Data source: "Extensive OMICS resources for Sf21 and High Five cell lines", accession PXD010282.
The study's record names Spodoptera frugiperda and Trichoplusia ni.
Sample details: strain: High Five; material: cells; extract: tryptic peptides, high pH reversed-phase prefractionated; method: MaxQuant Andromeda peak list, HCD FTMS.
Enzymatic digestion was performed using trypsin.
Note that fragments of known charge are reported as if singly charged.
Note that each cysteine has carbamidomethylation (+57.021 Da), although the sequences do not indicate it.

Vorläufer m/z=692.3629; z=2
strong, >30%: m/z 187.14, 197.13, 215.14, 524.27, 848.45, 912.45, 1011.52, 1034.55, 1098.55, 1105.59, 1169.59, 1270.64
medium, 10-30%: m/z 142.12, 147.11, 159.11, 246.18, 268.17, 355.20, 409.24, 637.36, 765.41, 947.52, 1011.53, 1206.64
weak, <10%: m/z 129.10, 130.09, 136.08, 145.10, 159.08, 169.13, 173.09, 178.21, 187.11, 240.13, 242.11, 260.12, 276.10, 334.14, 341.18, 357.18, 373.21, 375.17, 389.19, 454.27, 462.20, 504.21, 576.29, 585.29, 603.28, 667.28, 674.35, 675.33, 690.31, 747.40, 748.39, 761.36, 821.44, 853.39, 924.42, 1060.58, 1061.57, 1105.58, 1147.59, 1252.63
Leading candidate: ITASVM[Oxidation]QIDYVK (0.99)
Molecular formula: C61H102N14O20S; Calculated monoisotopic mass: 1382.7116 Da; Explained intensity: 89%; Bond coverage: 11 of 11; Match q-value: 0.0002; Protein: Trifunctional enzyme subunit alpha, mitochondrial (LOC113493488, A0A7E5VG73); Protein positions: 266-277; Precursor neutral mass: 1382.711 Da; Residues whose order the peaks leave open: none
Fragment annotation:
ion	m/z
y1-H2O	129.10
y1-NH3	130.09
immonium Y	136.08
TA-CO internal	145.10
y1	147.11
AS internal	159.08
SV-CO internal	159.11
TA internal	173.09
SV internal	187.11
a2	187.14
b2-H2O	197.13
b2	215.14
TAS-H2O internal	242.11
y2	246.18
TAS internal	260.12
b3-H2O	268.17
M[Oxidation]Q internal	276.10
SVM[Oxidation] internal	334.14
b4-H2O	355.20
QID internal	357.18
b4	373.21
VM[Oxidation]Q internal	375.17
M[Oxidation]QI internal	389.19
y3	409.24
b5-H2O	454.27
SVM[Oxidation]Q internal	462.20
M[Oxidation]QID internal	504.21
y4	524.27
y10-H2O^2	576.29
y10^2	585.29
y5	637.36
y6-NH3	748.39
y6	765.41
y7-CH4SO	848.45
y7	912.45
y8-CH4SO	947.52
y8	1011.52
y9-CH4SO	1034.55
y9	1098.55
y10-CH4SO	1105.59
y10	1169.59
y11-CH4SO	1206.64
y11-H2O	1252.63
y11	1270.64